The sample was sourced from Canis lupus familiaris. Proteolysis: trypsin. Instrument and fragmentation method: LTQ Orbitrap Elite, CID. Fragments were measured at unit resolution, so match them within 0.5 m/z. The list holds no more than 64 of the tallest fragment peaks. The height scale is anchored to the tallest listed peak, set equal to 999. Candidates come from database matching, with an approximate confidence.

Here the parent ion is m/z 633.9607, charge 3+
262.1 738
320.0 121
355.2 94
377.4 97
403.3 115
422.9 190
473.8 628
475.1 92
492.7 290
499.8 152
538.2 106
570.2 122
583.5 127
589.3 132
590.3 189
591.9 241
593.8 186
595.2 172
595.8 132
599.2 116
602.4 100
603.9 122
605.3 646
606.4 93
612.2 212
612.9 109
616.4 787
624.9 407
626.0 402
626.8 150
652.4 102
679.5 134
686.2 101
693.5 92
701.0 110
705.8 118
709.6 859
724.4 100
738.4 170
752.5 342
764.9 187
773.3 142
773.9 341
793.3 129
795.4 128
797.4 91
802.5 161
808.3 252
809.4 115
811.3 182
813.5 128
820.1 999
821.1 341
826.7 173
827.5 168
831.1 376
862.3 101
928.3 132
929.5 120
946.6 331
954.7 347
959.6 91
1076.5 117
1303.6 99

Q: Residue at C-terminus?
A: R (arginine).

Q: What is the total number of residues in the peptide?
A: Its length is 16 residues.

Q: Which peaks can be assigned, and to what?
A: {"y2": 262.1, "b3": 355.2, "y3": 377.4, "y8++": 473.8, "y9++": 538.2, "y5": 605.3, "y5 iso1": 606.4, "b5": 612.2, "b12++": 705.8, "y12++": 709.6, "y13++": 773.3, "b14++": 820.1, "y14++": 831.1, "y8": 946.6, "b8": 954.7}

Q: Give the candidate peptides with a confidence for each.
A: [Gln->pyro-Glu]-QKDQETLKPEDNNDSR
Assignment confidence: 99%

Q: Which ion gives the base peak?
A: The peak at m/z 820.1 is b14++: the first 14 residues (QKDQETLKPEDNND), charge 2+.

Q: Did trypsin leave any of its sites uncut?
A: Yes; the enzyme missed 1, after K2.

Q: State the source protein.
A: Ig-like domain-containing protein (A0A8C0MF19), residues 355 to 370; the same sequence is also encoded elsewhere (other genes: 4).